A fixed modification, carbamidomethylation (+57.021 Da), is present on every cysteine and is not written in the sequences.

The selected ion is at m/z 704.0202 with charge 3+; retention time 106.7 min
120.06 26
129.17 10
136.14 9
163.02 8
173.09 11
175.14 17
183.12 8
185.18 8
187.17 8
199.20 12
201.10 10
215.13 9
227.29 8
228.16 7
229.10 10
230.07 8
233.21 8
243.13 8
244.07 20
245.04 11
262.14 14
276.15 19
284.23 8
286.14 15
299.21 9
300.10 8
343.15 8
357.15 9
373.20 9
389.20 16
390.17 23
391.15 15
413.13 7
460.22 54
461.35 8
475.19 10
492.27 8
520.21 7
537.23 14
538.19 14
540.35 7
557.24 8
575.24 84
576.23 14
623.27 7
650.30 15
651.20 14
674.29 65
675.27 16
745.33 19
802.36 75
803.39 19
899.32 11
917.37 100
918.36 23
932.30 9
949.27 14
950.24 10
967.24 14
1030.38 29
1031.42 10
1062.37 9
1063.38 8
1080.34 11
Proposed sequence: FNQFIN(deam)DSLLDGAVDALTR, probability 60%; else FNQ(deam)FINDSLLDGAVDALTR, probability 30%
Annotated peaks (first sequence):
- imm. F, 120.06
- y1, 175.14
- b2-H2O, 244.07
- b2, 262.14
- y2, 276.15
- y3, 389.20
- b3, 390.17
- y4, 460.22
- y4 isotope, 461.35
- b4-NH3, 520.21
- b4, 537.23
- y5-H2O, 557.24
- y5, 575.24
- y5 isotope, 576.23
- b5, 650.30
- y6, 674.29
- y6 isotope, 675.27
- y7, 745.33
- y8, 802.36
- y8 isotope, 803.39
- y9, 917.37
- y9 isotope, 918.36
- b8-H2O, 949.27
- b8-H2O isotope, 950.24
- b8, 967.24
- y10, 1030.38
- y10 isotope, 1031.42
- b9, 1080.34

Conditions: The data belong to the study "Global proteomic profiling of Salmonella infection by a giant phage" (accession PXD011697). The sample is from Salmonella phage SPN3US. Conditions of this sample: material: cells; medium: M9CA medium with glucose. The peptides result from digestion with trypsin. Acquisition instrument: Orbitrap Fusion Lumos. Fragment m/z values are accurate only to about 0.5.